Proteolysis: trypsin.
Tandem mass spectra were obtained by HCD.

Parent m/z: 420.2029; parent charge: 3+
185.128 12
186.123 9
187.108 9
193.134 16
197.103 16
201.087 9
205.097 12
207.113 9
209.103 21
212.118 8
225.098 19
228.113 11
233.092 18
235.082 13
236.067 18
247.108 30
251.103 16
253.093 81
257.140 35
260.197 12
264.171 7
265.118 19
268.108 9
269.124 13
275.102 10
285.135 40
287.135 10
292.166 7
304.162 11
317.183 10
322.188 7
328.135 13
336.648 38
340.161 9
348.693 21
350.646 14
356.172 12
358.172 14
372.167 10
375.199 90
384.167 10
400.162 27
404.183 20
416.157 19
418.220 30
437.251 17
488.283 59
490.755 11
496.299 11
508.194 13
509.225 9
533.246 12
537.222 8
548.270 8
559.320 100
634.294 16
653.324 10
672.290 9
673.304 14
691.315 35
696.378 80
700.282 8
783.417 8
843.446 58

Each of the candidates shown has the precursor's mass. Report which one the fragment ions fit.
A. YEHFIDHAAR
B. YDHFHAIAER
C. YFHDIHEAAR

B, i.e. YDHFHAIAER.

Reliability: 0.99
Interpreted peaks: 251.103 -> a2, 287.135 -> y2-17, 304.162 -> y2, 322.188 -> internal HAI, 348.693 -> y6^2+, 350.646 -> b5^2+, 356.172 -> internal FHA, 358.172 -> y3-17, 375.199 -> y3, 400.162 -> internal DHF, 416.157 -> b3, 488.283 -> y4, 490.755 -> y8^2+, 537.222 -> internal DHFH, 548.270 -> y9^2+, 559.320 -> y5, 672.290 -> a5, 696.378 -> y6, 700.282 -> b5, 843.446 -> y7